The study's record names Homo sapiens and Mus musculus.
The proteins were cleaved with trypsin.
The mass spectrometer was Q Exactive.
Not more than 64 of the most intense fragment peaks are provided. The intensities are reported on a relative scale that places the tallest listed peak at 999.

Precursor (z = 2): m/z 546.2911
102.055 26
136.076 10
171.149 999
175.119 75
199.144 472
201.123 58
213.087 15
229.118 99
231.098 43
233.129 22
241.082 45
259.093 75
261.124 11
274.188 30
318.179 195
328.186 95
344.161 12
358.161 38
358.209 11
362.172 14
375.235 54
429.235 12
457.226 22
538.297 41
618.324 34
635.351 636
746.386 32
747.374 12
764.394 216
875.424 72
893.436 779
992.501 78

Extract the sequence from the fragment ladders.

Precursor record: m/z 546.2911 | charge 2+ | neutral mass 1090.568 Da.

y ladder, read from the C-terminal end, beginning with water plus a proton (19.018):
y1 175.119: +156.101 = R
y2 274.188: +99.069 = V
y3 375.235: +101.047 = T
y4 538.297: +163.062 = Y
y5 635.351: +97.054 = P
y6 764.394: +129.043 = E
y7 893.436: +129.042 = E
y8 992.501: +99.065 = V
Delta (MH+ - last y): 99.07 = V

Take a proton (1.007) as the start and read the b series from the N-terminus:
b2 199.144: +198.137 = perhaps V + V
b3 328.186: +129.042 = E
b4 457.226: +129.040 = E

The peptide comes out as VVEEPYTVR, calculated mass 1090.566 Da.

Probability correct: 0.99
Assignments: 102.06: E immonium, 136.08: Y immonium, 171.15: a2, 175.12: y1, 199.14: b2, 201.12: internal TV, 229.12: internal VE, 231.10: internal EE-CO, 233.13: internal PY-CO, 241.08: internal EE-H2O, 259.09: internal EE, 261.12: internal PY, 274.19: y2, 318.18: y5(2+), 328.19: b3, 344.16: internal PYT-H2O, 358.16: internal VEE, 358.21: y3-NH3, 362.17: internal PYT, 375.24: y3, 429.24: a4, 457.23: b4, 538.30: y4, 618.32: y5-NH3, 635.35: y5, 746.39: y6-H2O, 747.37: y6-NH3, 764.39: y6, 875.42: y7-H2O, 893.44: y7, 992.50: y8